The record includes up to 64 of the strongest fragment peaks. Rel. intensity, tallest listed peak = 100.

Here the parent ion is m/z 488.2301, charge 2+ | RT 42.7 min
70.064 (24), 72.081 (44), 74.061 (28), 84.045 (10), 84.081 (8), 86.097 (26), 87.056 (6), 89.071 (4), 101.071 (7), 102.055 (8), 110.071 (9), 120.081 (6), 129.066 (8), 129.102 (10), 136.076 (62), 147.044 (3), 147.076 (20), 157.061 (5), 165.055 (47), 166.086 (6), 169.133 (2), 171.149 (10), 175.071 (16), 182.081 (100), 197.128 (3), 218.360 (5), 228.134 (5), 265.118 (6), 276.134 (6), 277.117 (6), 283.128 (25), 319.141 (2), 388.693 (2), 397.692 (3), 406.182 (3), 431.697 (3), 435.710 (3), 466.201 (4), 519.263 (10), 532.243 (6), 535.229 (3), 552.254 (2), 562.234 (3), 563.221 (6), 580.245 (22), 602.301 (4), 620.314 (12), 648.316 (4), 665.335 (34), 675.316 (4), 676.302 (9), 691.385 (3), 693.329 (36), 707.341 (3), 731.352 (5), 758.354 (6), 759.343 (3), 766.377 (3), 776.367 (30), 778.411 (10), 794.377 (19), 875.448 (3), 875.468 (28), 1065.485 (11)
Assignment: SSGPHNLTY - firm, 99%
Modified residues: none | Molecular formula: C42H62N12O15 | Calculated mass: 974.4458 Da | Precursor mass error: -0.1 ppm | Cleavages seen: 5 of 8 | Observed mass: 974.446 Da | Residues the ladder does not order: G3-H5
Explained peaks:
- 70.064: immonium P
- 74.061: immonium T
- 86.097: immonium L/I
- 87.056: immonium N
- 110.071: immonium H
- 136.076: immonium Y
- 147.076: a2
- 157.061: b2-H2O
- 175.071: b2
- 182.081: y1
- 228.134: int. NL
- 265.118: y2-H2O
- 283.128: y2
- 397.692: b8 2+
- 406.182: int. GPHN
- 435.710: y8-H2O 2+
- 466.201: b5
- 552.254: a6
- 562.234: b6-H2O
- 563.221: b6-NH3
- 580.245: b6
- 665.335: a7
- 675.316: b7-H2O
- 676.302: b7-NH3
- 693.329: b7
- 766.377: a8
- 776.367: b8-H2O
- 794.377: b8

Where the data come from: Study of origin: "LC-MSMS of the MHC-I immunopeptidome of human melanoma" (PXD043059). The sample analysed here came from Homo sapiens. The workflow contained no protease digestion step. Instrument for these spectra: orbitrap.